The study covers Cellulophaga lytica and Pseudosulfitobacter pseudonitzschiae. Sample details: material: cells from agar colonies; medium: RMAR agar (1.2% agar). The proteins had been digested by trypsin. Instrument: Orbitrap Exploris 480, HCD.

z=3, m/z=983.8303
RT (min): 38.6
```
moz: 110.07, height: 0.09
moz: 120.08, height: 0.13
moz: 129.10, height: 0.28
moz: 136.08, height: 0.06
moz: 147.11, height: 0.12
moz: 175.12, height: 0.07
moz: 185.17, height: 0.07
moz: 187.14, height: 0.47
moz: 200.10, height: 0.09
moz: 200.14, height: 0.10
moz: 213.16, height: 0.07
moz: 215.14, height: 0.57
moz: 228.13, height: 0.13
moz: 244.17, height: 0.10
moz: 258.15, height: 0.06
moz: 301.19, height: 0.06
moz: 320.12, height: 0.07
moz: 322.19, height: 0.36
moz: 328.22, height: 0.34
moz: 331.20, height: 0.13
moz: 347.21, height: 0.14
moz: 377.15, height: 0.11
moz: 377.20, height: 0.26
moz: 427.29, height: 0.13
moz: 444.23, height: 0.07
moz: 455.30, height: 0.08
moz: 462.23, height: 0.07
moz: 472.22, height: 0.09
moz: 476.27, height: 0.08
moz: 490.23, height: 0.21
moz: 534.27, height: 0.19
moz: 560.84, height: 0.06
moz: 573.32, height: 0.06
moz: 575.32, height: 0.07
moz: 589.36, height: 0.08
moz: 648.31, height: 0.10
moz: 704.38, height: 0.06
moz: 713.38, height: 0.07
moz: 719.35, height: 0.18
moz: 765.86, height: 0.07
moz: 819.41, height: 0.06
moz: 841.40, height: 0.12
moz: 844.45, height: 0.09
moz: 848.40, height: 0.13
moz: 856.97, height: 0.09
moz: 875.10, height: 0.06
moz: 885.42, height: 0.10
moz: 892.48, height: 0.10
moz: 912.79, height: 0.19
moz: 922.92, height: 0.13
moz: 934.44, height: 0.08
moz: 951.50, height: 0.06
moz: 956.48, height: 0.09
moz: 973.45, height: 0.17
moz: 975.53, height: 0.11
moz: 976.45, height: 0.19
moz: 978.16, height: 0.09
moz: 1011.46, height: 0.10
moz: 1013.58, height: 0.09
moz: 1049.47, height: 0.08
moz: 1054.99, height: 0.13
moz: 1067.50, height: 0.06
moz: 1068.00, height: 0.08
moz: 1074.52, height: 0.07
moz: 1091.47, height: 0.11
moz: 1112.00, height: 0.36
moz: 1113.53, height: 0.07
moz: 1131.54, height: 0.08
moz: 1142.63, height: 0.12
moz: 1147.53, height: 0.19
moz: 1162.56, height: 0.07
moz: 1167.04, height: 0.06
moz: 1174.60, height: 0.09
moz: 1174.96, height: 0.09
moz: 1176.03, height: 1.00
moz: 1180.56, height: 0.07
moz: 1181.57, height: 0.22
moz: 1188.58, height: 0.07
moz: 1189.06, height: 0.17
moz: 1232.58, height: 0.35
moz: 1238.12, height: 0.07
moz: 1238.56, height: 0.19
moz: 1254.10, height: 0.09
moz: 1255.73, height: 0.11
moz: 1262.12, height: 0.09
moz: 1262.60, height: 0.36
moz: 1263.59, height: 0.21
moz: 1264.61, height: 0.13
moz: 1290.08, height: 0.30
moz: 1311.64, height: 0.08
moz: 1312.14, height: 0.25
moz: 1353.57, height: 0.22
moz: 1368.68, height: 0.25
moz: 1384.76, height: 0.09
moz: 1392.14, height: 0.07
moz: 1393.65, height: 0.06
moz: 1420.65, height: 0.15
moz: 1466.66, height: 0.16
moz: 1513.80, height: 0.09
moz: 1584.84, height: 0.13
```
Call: TIIVFNKIDQFTHETIDDDDLVTEK
Probability correct: 0.99
Chemical formula: C131H205N31O46 | Calculated monoisotopic mass: 2948.4655 Da | Precursor error: +1.2 ppm | Matched intensity: 26% | Cleavages seen: 16 of 24 | From protein: GTPase HflX (hflX, F0R9R2) | Protein's organism: Cellulophaga lytica | Order taken from the database: T1-I2, I8-E14, T23-E24
Explained peaks: 110.07 imm. H; 120.08 imm. F; 129.10 y1-H2O; 147.11 y1; 187.14 a2; 215.14 b2; 258.15 y2-H2O; 328.22 b3; 377.20 y3; 427.29 b4; 476.27 y4; 589.36 y5; 704.38 y6; 819.41 y7; 934.44 y8; 978.16 parent-NH3+++; 1049.47 y9; 1067.50 y18++; 1068.00 y18++ M+1; 1131.54 y19++; 1162.56 y10; 1188.58 y20++; 1262.12 y21++; 1263.59 y11; 1311.64 y22++